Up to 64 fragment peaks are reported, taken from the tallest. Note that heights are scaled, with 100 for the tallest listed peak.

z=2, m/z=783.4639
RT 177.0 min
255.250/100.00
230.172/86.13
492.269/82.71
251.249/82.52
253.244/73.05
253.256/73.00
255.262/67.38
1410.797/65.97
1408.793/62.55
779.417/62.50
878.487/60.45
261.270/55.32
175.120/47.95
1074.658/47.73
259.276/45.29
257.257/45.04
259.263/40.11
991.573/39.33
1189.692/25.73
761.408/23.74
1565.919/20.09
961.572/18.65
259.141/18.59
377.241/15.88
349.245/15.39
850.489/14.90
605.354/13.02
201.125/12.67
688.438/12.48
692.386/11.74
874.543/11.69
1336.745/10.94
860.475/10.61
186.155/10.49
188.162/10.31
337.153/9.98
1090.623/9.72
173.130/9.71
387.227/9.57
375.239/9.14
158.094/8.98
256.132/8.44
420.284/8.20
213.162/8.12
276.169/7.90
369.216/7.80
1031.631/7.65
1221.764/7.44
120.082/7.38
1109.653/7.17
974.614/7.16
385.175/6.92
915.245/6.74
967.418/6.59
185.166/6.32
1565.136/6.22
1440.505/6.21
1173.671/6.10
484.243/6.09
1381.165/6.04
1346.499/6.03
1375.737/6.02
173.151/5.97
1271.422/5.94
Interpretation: [TMT6plex]-FDISSVIVTVTR
Confidence in the match: 0.99
PTMs: a TMT 6/10/11-plex tag on the N-terminus | Calculated monoisotopic mass: 1564.9027 Da | Precursor error: +6.7 ppm | Intensity explained: 43% | Backbone bonds with an ion: 10 of 11 | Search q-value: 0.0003 | Source protein: Cadherin domain-containing protein (MGAL_10B028707, A0A8B6GLY9) | Position in protein: 122-133 | Species: Mytilus galloprovincialis
Ions assigned: 230.172 tag ion, 492.269 b2+, 779.417 b5+, 878.487 b6+, 175.120 y1+, 1074.658 y10+, 991.573 b7+, 1189.692 y11+, 761.408 b5-H2O+, 1565.919 parent+, 961.572 y9+, 259.141 y2-NH3+, 377.241 b1+, 349.245 a1+, 850.489 a6+, 605.354 b3+, 688.438 y6+, 692.386 b4+, 874.543 y8+, 860.475 b6-H2O+, 387.227 internal-ISSV, 375.239 y3+, 158.094 y1-NH3+, 276.169 y2+, 120.082 immonium F, 1173.671 b9-H2O+

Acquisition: In terms of species, the sample is from Mytilus galloprovincialis. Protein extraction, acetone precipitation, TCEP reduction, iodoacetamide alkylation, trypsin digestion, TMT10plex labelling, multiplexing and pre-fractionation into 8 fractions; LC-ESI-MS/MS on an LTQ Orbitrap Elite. Sample conditions: material: oocytes; multiplexed conditions: seawater control, DMSO 1.5 M, ethylene glycol 1.5 M, each cryoprotectant with flash freezing or monitored slow freezing; fraction: 8. Enzyme used for proteolysis: trypsin. The data come from LTQ Orbitrap Elite.